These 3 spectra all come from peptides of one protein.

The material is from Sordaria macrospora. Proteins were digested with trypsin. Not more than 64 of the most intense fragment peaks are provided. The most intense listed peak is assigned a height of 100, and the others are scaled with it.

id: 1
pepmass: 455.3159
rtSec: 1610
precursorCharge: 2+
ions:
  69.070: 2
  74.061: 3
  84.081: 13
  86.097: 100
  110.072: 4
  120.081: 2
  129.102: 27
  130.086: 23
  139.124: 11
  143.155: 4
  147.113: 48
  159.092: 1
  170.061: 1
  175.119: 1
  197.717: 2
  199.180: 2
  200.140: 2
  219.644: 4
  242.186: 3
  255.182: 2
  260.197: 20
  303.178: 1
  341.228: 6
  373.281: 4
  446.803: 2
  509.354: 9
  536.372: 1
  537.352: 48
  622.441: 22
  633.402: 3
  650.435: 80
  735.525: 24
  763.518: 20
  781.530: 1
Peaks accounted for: 147.113 (y1+ +K), 260.197 (y2+ +I), 373.281 (y3+ +L), 341.228 (b3+ +RLA), 219.644 (b4++ +P), 537.352 (b5+ +V), 650.435 (b6+ +L), 763.518 (b7+ +I), 129.102 (y1-H2O+), 130.086 (y1-NH3+), 242.186 (y2-H2O+), 633.402 (b6-NH3+), 509.354 (a5+), 622.441 (a6+), 735.525 (a7+), 446.803 (parent-NH3++), 84.081 (immonium K-NH3), 86.097 (immonium L/I)
ID: RLAPVLIK, probability 98%

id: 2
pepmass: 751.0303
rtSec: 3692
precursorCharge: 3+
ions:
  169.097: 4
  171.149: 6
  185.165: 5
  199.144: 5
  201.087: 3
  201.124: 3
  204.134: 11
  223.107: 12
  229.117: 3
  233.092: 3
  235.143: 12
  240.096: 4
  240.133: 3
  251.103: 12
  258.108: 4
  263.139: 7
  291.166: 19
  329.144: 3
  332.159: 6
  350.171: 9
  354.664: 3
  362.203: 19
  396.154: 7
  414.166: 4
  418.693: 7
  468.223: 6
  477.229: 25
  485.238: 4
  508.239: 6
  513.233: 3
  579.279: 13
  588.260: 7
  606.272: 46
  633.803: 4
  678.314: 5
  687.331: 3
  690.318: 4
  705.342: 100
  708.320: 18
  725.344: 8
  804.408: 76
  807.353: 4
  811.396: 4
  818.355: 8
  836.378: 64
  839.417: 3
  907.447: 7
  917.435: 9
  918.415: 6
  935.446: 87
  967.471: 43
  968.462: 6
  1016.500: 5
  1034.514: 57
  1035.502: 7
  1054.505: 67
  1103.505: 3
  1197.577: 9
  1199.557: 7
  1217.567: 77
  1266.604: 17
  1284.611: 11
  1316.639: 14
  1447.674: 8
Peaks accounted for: 204.134 (y2+ +GK), 291.166 (y3+ +S), 362.203 (y4+ +A), 477.229 (y5+ +D), 606.272 (y6+ +E), 705.342 (y7+ +V), 804.408 (y8+ +V), 967.471 (y9+ +Y), 1054.505 (y10+ +S), 1217.567 (y11+ +Y), 1316.639 (y12+ +V), 508.239 (b4+), 579.279 (b5+ +A), 708.320 (b6+ +E), 354.664 (b6++), 836.378 (b7+ +Q), 418.693 (b7++), 935.446 (b8+ +V), 468.223 (b8++), 1034.514 (b9+ +V), 1197.577 (b10+ +Y), 1284.611 (b11+ +S), 1447.674 (b12+ +Y), 588.260 (y6-H2O+), 687.331 (y7-H2O+), 1199.557 (y11-H2O+), 240.133 (b2-H2O+), 917.435 (b8-H2O+), 918.415 (b8-NH3+), 1016.500 (b9-H2O+), 1266.604 (b11-H2O+), 633.803 (b11-H2O++), 907.447 (a8+), 171.149 (internal VV-CO), 199.144 (internal VV), 201.087 (internal AE), 201.124 (internal VE-CO), 223.107 (internal SY-CO), 229.117 (internal VE), 233.092 (internal SY-H2O), 235.143 (internal VY-CO), 240.096 (internal EQ-H2O), 251.103 (internal SY), 258.108 (internal EQ), 263.139 (internal VY), 329.144 (internal AEQ), 332.159 (internal VYS-H2O), 350.171 (internal VYS), 396.154 (internal YSY-H2O), 414.166 (internal YSY), 513.233 (internal VYSY)
ID: KESYAEQVVYSYVVEDASGK, probability 99%

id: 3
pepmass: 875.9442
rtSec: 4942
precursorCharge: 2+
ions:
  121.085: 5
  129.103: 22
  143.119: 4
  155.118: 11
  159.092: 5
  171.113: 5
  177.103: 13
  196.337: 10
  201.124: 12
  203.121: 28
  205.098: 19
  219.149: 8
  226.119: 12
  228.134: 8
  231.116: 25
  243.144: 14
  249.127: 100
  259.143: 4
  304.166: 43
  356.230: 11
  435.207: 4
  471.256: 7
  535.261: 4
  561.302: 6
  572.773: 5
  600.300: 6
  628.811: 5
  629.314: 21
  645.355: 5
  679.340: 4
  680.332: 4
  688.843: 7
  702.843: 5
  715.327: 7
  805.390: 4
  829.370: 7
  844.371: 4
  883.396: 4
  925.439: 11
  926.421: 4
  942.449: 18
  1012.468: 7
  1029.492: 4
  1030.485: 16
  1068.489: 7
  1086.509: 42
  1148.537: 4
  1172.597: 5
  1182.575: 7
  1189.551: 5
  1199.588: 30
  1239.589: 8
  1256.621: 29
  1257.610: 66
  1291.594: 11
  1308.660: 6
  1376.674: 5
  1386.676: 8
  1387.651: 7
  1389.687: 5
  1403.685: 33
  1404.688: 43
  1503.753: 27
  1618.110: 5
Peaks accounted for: 249.127 (y2+ +MV), 243.144 (b2+ +NK), 356.230 (b3+ +L), 471.256 (b4+ +D), 600.300 (b5+ +E), 715.327 (b6+ +D), 829.370 (b7+ +N), 942.449 (b8+ +L), 1029.492 (b9+ +S), 1086.509 (b10+ +G), 1199.588 (b11+ +I), 1256.621 (b12+ +G), 628.811 (b12++), 1403.685 (b13+ +F), 231.116 (y2-H2O+), 226.119 (b2-NH3+), 1012.468 (b9-NH3+), 1068.489 (b10-H2O+), 1182.575 (b11-NH3+), 1239.589 (b12-NH3+), 143.119 (internal GI-CO), 171.113 (internal GI), 177.103 (internal GF-CO), 201.124 (internal LS), 205.098 (internal GF), 228.134 (internal NL), 304.166 (internal GFV), 435.207 (internal GFVM), 1404.688 (b13+ M+1)
ID: NKLDEDNLSGIGFVMV, probability 90%

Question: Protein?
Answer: Glycylpeptide N-tetradecanoyltransferase (SMACR_07452, A0A8S8ZCQ8).

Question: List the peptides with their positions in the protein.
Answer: RLAPVLIK (303-310), KESYAEQVVYSYVVEDASGK (424-443), NKLDEDNLSGIGFVMV (556-571).

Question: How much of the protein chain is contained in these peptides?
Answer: 44 out of 571 residues (8%).